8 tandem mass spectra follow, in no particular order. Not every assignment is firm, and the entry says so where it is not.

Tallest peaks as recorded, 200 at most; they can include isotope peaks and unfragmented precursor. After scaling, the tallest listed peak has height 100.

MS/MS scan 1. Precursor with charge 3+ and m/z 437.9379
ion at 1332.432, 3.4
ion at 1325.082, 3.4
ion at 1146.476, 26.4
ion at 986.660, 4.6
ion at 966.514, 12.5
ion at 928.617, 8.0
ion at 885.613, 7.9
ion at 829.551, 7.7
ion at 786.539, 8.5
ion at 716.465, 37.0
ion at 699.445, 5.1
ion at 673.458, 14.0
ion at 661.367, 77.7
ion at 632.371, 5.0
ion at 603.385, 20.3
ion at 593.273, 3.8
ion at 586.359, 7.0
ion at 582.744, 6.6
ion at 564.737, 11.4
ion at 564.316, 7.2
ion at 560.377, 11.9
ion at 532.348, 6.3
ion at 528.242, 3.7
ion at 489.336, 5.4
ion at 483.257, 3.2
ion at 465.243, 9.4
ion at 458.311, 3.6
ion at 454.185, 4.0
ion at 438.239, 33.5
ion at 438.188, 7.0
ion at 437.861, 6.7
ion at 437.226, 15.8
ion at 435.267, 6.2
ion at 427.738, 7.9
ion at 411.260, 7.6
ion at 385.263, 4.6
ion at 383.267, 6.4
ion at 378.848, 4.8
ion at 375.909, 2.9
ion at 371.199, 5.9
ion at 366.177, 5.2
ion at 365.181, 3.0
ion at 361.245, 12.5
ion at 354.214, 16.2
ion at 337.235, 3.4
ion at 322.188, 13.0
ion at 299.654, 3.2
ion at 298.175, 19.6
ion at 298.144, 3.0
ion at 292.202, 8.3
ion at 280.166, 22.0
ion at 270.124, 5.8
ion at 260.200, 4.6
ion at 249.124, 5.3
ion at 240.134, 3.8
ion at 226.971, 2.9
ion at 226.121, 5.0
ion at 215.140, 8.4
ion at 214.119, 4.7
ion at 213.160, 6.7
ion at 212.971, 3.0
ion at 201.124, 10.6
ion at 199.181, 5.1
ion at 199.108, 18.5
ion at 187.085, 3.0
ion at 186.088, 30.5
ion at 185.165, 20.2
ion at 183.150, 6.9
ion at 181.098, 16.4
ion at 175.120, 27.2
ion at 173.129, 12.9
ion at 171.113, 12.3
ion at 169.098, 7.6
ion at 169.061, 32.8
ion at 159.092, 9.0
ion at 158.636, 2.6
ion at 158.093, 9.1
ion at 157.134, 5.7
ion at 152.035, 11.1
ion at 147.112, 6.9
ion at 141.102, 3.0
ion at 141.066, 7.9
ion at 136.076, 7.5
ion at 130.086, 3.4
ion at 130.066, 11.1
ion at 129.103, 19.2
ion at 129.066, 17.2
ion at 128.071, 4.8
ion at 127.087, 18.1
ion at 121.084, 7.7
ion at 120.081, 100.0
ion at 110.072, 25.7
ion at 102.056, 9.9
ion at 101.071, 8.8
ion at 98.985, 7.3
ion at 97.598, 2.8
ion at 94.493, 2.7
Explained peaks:
y1 +K: 147.11
y2 +I: 260.20
y3 +T: 361.25
y4 +K[Carbamyl]: 532.35
y5 +A: 603.39
y6 +L: 716.47
y7 +I: 829.55
y8 +V: 928.62
b2 +GQ: 186.09
b5 +PTV: 483.26
y1-H2O: 129.10
y1-NH3: 130.09
y5-NH3: 586.36
y6-NH3: 699.45
b2-NH3: 169.06
b4-H2O: 366.18
b5-H2O: 465.24
a2: 158.09
internal-PTV-H2O: 280.17
internal-PTV: 298.18
internal-PTVI: 411.26
imm(Q): 101.07
Likeliest peptide: GQPTVILAK[Carbamyl]TIK
Assignment confidence: 90%

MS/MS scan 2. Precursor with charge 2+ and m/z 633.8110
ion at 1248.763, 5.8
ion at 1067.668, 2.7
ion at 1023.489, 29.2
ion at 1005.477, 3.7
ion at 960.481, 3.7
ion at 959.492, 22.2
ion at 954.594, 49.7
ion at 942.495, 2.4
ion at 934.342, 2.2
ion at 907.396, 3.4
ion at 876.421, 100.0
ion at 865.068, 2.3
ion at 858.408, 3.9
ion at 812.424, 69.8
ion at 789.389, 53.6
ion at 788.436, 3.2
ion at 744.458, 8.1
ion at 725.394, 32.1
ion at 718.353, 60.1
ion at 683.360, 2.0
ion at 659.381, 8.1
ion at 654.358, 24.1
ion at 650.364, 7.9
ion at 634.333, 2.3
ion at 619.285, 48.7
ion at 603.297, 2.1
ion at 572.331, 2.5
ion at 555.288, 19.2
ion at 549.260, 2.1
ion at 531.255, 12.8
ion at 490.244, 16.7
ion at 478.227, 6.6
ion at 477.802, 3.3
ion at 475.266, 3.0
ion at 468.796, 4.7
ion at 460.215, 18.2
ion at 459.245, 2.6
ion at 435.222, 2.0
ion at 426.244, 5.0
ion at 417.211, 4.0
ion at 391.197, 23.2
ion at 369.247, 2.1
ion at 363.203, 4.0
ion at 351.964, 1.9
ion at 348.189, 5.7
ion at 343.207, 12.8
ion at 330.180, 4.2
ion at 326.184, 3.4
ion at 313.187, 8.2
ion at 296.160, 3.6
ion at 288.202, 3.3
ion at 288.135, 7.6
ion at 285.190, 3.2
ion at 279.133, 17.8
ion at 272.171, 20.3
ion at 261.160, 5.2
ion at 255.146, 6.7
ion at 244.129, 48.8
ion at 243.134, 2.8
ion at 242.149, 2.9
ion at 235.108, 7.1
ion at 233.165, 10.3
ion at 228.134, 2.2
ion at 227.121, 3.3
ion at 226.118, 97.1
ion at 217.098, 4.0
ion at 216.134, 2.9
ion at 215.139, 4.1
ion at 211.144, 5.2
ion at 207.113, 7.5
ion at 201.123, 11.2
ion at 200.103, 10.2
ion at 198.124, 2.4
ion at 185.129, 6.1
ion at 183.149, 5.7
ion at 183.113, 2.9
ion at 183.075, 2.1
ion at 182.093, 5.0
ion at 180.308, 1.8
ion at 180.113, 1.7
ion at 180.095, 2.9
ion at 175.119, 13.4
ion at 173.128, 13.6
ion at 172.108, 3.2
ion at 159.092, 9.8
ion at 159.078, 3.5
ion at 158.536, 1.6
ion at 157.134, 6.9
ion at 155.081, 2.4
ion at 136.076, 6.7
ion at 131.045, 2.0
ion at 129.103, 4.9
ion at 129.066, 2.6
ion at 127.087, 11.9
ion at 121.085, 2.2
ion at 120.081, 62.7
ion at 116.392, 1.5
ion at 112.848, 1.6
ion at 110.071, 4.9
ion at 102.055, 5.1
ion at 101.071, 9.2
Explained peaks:
y1 +R: 175.12
y2 +P: 272.17
y3 +A: 343.21
y4 +M[Oxidation]: 490.24
y5 +E: 619.29
y6 +V: 718.35
y7 +A: 789.39
y8 +S: 876.42
y9 +F: 1023.49
b1 +[Carbamyl]-S: 131.05
b2 +L: 244.13
b3 +F: 391.20
b4 +S: 478.23
b5 +A: 549.26
y2-NH3: 255.15
y3-NH3: 326.18
y4-CH4SO: 426.24
y5-CH4SO: 555.29
y6-CH4SO: 654.36
y7-CH4SO: 725.39
y8-CH4SO: 812.42
y8-H2O: 858.41
y9-CH4SO: 959.49
y9-H2O: 1005.48
b2-H2O: 226.12
b4-H2O: 460.22
b5-H2O: 531.26
a2: 216.13
a3: 363.20
internal-FS-CO: 207.11
internal-FS-H2O: 217.10
internal-LF-CO: 233.17
internal-FS: 235.11
internal-LF: 261.16
internal-LFS-H2O: 330.18
internal-LFS: 348.19
imm(E): 102.06
imm(F): 120.08
imm(F) isotope: 121.09
b2-H2O isotope: 227.12
Likeliest peptide: [Carbamyl]-SLFSAVEM[Oxidation]APR
Assignment confidence: 90%

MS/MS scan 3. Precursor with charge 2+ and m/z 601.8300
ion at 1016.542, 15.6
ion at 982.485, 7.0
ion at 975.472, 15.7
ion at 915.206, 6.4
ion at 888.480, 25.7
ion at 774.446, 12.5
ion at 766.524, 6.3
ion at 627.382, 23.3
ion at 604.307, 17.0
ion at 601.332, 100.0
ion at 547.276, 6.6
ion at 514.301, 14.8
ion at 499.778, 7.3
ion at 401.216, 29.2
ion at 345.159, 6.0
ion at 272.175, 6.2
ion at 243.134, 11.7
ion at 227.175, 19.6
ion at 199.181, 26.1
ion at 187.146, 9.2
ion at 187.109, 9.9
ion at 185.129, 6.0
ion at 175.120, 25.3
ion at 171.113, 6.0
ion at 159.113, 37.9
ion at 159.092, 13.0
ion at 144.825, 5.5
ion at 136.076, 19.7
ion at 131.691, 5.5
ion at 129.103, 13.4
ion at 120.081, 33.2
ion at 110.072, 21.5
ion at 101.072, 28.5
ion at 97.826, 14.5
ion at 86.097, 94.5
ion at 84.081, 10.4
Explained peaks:
y1 +R: 175.12
y3 +PE: 401.22
y4 +L: 514.30
y5 +L: 627.38
y6 +F: 774.45
y7 +N: 888.48
y8 +Q: 1016.54
b2 +SV: 187.11
y8-H2O 2+: 499.78
a2: 159.11
internal-LL-CO: 199.18
internal-LL: 227.18
imm(L/I): 86.10
imm(Q): 101.07
imm(F): 120.08
Likeliest peptide: SVQNFLLPER
Assignment confidence: 99%

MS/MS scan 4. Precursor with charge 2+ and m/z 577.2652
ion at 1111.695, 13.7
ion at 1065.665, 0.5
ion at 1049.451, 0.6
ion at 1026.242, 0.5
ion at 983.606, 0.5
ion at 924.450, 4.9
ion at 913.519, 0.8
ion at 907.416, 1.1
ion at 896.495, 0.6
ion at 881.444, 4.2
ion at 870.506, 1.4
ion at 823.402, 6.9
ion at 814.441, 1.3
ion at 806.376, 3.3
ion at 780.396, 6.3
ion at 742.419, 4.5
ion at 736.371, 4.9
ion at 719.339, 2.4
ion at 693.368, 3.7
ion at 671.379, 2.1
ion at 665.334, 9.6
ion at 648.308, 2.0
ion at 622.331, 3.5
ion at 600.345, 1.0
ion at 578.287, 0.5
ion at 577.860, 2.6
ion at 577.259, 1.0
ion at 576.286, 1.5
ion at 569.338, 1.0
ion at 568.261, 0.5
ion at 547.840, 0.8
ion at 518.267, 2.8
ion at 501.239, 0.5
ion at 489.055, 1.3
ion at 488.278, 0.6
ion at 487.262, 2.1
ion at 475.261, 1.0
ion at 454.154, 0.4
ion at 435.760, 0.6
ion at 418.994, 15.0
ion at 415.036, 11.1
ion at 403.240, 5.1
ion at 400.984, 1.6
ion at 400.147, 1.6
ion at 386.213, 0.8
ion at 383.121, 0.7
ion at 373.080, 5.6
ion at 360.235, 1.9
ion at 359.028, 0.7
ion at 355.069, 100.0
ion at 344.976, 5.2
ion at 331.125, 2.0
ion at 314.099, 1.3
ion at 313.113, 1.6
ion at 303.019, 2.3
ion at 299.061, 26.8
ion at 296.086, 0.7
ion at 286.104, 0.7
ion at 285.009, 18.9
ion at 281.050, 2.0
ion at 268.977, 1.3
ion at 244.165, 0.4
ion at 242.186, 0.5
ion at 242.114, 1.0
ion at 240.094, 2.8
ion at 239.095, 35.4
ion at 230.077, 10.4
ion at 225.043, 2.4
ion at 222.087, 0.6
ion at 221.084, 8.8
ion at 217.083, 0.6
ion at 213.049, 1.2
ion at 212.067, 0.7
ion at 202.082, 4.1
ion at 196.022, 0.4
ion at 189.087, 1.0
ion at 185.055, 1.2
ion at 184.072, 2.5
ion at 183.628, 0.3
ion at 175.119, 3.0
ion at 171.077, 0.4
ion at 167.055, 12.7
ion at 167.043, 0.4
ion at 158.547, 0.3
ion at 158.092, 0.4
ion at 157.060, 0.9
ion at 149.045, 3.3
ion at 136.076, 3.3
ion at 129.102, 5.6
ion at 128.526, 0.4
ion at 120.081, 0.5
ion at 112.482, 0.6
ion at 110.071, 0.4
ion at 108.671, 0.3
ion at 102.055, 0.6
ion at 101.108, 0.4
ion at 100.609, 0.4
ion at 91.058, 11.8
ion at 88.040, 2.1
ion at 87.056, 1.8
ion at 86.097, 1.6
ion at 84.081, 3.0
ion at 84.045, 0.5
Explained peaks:
y1 +R: 175.12
y3 +GK[Carbamyl]: 403.24
y4 +D: 518.27
y5 +F: 665.33
y6 +A: 736.37
y7 +S: 823.40
y8 +T: 924.45
b2 +ND: 230.08
b3 +T: 331.13
y1-NH3: 158.09
y3-NH3: 386.21
y4-NH3: 501.24
y5-NH3: 648.31
y6-NH3: 719.34
y7-NH3: 806.38
y8-NH3: 907.42
b2-H2O: 212.07
b2-NH3: 213.05
b3-H2O: 313.11
b3-NH3: 314.10
b4-H2O: 400.15
a1: 87.06
a2: 202.08
precursor-H2O 2+: 568.26
precursor 2+: 577.26
imm(D): 88.04
imm(F): 120.08
Likeliest peptide: NDTSAFDGK[Carbamyl]R
Assignment confidence: 90%

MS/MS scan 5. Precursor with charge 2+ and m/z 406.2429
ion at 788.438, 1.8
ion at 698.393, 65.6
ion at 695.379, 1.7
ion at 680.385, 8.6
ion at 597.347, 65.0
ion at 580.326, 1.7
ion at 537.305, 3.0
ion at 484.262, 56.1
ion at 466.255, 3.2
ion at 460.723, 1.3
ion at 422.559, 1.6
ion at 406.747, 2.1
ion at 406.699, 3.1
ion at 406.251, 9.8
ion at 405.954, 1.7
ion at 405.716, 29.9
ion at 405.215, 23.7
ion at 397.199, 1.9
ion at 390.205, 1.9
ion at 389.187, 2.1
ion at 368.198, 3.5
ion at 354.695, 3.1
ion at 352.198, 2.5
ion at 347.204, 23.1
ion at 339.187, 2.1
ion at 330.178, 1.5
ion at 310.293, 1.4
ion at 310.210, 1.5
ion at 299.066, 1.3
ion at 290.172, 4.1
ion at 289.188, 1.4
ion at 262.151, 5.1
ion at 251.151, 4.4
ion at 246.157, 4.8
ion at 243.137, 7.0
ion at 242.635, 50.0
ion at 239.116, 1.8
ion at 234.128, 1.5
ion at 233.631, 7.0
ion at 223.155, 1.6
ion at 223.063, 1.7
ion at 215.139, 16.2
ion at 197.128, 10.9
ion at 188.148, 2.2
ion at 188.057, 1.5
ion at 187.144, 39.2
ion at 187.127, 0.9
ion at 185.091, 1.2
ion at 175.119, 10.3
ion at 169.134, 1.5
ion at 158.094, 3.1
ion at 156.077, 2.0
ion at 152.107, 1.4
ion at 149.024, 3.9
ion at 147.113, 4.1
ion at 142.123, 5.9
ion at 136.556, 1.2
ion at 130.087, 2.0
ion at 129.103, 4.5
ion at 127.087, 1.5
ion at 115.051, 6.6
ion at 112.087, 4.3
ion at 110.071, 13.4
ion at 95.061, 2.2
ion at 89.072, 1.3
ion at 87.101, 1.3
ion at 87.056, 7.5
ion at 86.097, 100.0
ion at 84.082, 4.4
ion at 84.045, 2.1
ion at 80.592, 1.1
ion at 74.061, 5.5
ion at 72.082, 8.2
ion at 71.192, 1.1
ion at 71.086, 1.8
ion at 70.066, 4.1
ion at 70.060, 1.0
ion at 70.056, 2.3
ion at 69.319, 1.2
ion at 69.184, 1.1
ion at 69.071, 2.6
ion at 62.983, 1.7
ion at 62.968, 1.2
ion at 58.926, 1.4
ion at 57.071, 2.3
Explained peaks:
y1 +R: 175.12
y2 +A: 246.16
y3 +T: 347.20
y4 +H: 484.26
y4 2+: 242.64
y5 +I: 597.35
y6 +T: 698.39
b2 +IT: 215.14
y1-NH3: 158.09
y3-NH3: 330.18
y4-H2O: 466.26
y4-H2O 2+: 233.63
y5-NH3: 580.33
y5-H2O 2+: 290.17
y6-H2O: 680.39
b2-H2O: 197.13
b3-H2O: 310.21
a2: 187.14
internal-IH-CO: 223.16
internal-IH: 251.15
internal-TIH: 352.20
imm(T): 74.06
imm(L/I): 86.10
imm(H): 110.07
imm(R-NH3): 112.09
imm(L/I) isotope: 87.10
a2 isotope: 188.15
y4 2+ isotope: 243.14
Likeliest peptide: ITIHTAR
Assignment confidence: 99%

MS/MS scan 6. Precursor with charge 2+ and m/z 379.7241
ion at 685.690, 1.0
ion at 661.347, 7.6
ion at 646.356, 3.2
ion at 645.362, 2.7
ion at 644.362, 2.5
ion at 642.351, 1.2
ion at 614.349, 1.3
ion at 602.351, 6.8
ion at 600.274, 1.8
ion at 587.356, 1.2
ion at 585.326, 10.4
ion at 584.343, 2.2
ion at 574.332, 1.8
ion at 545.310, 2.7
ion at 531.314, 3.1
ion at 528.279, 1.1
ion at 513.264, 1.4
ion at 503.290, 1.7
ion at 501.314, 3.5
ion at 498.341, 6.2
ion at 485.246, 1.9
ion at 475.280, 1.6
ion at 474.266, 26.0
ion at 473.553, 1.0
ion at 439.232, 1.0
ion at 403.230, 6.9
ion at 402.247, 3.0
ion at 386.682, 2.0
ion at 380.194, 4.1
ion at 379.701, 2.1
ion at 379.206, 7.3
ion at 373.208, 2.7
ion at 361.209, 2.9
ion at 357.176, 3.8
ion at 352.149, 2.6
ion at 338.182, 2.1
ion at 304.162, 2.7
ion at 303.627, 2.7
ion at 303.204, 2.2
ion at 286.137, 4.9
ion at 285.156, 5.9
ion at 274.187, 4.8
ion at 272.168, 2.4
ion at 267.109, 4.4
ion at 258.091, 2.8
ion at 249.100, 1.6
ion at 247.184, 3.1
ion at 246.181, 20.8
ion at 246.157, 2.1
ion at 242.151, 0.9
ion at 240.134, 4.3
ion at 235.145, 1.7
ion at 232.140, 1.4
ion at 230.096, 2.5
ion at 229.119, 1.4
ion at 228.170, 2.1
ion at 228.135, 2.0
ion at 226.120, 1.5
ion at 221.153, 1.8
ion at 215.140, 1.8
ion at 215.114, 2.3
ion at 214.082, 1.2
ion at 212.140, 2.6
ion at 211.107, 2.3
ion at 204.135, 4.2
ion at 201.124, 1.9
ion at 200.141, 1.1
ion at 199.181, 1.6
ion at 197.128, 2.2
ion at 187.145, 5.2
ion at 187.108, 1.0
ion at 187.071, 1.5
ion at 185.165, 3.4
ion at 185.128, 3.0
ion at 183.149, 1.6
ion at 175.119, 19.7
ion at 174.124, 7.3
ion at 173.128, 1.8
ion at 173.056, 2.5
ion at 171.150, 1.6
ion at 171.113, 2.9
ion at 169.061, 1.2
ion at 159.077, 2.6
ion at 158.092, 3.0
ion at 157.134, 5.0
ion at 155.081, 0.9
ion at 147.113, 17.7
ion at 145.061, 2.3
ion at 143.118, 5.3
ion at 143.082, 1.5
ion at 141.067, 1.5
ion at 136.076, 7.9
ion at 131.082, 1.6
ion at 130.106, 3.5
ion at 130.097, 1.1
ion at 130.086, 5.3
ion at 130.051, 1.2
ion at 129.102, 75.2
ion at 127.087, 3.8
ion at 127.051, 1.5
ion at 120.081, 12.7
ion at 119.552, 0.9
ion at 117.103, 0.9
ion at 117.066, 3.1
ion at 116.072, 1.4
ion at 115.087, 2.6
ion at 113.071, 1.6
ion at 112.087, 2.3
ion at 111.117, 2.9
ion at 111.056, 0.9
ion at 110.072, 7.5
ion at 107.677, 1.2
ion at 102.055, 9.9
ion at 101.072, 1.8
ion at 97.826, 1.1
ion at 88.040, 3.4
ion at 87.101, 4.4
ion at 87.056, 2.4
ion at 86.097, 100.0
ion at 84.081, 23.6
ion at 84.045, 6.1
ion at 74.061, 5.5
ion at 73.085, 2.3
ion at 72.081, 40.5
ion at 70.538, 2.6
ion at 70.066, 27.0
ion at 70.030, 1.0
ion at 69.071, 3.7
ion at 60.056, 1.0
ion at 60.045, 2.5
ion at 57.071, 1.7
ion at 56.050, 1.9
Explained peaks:
y1 +K: 147.11
y2 +V: 246.18
y3 +D: 361.21
y5 +GL: 531.31
y6 +A: 602.35
b2 +[Carbamyl]-IA: 228.14
b3 +G: 285.16
b5 +LD: 513.26
y1-NH3: 130.09
y2-H2O: 228.17
y6-H2O: 584.34
y6-NH3: 585.33
a1: 129.10
a2: 200.14
internal-GL-CO: 143.12
internal-GL: 171.11
internal-LD-CO: 201.12
internal-LD: 229.12
internal-AGL: 242.15
internal-GLD: 286.14
internal-AGLD: 357.18
imm(V): 72.08
imm(K-NH3): 84.08
imm(L/I): 86.10
imm(D): 88.04
imm(V) isotope: 73.09
imm(L/I) isotope: 87.10
y2 isotope: 247.18
Likeliest peptide: [Carbamyl]-IAGLDVK
Assignment confidence: 75%

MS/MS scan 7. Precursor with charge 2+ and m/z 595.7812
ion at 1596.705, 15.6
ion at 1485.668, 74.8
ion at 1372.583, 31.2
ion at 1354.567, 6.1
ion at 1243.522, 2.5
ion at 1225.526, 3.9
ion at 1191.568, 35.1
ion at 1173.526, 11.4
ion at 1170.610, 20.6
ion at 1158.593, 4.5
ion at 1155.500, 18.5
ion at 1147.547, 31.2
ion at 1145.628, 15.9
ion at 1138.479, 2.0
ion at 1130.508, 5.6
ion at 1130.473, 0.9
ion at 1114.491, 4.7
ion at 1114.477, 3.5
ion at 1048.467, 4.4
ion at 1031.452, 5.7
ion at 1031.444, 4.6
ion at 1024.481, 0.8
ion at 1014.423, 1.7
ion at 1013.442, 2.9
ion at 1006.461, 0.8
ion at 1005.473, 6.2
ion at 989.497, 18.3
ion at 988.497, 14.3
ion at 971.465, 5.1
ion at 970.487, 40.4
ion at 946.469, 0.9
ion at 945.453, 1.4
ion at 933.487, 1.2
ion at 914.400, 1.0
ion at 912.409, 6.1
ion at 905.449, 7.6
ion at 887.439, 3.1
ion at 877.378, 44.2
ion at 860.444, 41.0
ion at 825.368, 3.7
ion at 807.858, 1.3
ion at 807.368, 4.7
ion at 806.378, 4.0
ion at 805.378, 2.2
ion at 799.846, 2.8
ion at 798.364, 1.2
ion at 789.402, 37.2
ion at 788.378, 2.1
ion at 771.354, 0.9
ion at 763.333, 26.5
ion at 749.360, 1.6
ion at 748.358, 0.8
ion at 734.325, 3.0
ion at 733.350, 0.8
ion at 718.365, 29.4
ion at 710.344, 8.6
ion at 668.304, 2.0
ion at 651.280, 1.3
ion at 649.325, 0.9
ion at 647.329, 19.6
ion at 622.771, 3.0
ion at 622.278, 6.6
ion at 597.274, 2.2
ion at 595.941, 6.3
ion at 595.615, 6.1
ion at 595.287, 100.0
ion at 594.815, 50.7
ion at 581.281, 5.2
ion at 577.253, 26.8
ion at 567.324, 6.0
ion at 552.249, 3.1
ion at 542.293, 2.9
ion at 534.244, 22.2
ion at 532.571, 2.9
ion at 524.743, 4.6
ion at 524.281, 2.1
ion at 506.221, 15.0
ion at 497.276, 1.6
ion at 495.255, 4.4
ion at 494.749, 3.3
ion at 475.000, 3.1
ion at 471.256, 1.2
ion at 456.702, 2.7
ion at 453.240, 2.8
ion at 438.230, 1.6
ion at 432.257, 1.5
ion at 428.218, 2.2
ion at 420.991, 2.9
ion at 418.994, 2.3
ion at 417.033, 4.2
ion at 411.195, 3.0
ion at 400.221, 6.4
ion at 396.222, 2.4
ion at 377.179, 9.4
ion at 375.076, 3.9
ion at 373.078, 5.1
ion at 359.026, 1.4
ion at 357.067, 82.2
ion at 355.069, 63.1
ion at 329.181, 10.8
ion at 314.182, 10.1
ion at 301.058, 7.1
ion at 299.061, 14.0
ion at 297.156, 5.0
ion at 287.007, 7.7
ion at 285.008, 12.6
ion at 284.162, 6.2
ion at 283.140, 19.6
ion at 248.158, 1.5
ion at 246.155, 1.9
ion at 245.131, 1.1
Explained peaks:
y3 +SDR: 377.18
y4 +E: 506.22
y5 +A: 577.25
y6 +W: 763.33
y7 +N: 877.38
y8 +K[Carbamyl]: 1048.47
y8 2+: 524.74
b3 +AAK[Carbamyl]: 314.18
b4 +N: 428.22
y8-NH3: 1031.45
b3-NH3: 297.16
b4-NH3: 411.20
b6-NH3: 668.30
Likeliest peptide: AAK[Carbamyl]NWAESDR
Assignment confidence: 40%

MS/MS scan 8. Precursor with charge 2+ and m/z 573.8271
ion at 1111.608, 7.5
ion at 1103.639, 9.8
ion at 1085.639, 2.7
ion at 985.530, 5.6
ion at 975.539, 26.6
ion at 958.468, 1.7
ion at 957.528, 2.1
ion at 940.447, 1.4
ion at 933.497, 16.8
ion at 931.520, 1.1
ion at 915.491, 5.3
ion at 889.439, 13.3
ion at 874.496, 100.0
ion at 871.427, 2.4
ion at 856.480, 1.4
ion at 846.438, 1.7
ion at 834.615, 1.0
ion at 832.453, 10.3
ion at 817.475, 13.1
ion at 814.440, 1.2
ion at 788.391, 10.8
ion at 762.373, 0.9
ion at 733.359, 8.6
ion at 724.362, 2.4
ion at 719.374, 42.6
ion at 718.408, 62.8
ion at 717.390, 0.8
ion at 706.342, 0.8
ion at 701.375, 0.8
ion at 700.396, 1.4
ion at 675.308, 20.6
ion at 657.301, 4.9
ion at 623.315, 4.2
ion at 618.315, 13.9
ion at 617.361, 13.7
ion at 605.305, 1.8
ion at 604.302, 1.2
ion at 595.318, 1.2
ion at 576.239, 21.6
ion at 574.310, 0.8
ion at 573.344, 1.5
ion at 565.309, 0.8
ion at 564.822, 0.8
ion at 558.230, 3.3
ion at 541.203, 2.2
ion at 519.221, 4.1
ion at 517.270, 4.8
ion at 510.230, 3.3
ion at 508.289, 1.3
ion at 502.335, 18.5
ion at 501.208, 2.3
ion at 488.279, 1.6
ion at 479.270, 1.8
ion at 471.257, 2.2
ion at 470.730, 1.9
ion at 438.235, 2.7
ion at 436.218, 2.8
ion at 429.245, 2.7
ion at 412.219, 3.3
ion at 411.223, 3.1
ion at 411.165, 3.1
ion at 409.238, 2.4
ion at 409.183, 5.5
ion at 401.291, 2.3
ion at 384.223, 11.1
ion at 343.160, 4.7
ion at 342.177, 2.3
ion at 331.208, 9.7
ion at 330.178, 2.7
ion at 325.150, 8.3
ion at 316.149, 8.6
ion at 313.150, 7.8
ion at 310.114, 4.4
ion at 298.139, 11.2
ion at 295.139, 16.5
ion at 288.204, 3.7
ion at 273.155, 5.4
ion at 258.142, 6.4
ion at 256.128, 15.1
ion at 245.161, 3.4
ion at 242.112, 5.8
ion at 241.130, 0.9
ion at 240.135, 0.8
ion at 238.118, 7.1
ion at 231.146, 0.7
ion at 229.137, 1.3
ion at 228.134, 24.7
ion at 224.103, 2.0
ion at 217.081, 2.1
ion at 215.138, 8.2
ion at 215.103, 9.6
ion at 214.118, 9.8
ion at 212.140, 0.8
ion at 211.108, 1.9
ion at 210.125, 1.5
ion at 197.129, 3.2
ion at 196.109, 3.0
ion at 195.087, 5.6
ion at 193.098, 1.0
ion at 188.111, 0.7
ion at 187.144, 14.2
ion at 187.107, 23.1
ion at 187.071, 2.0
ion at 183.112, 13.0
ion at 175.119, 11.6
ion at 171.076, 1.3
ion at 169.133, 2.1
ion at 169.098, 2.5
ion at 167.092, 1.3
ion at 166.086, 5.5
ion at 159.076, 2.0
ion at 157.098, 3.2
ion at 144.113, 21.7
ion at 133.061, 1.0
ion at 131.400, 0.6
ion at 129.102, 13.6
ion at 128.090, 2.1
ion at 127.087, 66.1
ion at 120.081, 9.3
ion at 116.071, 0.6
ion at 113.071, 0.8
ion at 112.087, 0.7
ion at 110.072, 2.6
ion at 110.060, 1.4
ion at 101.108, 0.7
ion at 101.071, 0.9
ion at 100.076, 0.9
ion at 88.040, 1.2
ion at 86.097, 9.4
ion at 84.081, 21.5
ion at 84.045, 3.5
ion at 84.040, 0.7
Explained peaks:
y1 +R: 175.12
y2 +L: 288.20
y3 +I: 401.29
y4 +T: 502.34
y5 +D: 617.36
y6 +T: 718.41
y7 +V: 817.48
y7 2+: 409.24
y8 +G: 874.50
y9 +T: 975.54
y9 2+: 488.28
b2 +K[Carbamyl]T: 273.16
b3 +G: 330.18
b4 +V: 429.25
y6-H2O: 700.40
y6-NH3: 701.38
y8-H2O: 856.48
y9-H2O: 957.53
y9-H2O 2+: 479.27
b2-NH3: 256.13
b3-NH3: 313.15
b4-NH3: 412.22
a1: 144.11
a2: 245.16
precursor-H2O 2+: 564.82
precursor-NH3 2+: 565.31
internal-VTD-H2O: 298.14
internal-VTD: 316.15
imm(L/I): 86.10
imm(D): 88.04
imm(R-NH3): 112.09
Likeliest peptide: K[Carbamyl]TGVTDTILR
Assignment confidence: 90%

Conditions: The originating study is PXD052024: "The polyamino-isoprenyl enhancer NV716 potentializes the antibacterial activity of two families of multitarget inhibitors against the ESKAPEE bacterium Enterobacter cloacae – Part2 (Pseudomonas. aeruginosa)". The material is from Pseudomonas aeruginosa BWHPSA046. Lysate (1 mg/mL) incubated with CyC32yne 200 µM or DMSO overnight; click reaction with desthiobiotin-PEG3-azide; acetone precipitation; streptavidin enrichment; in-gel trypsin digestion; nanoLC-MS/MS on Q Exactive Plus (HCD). Digestion: trypsin. Instrument | Q Exactive Plus. The peak lists were processed by MaxQuant, which moves fragments of known charge to their 1+ m/z.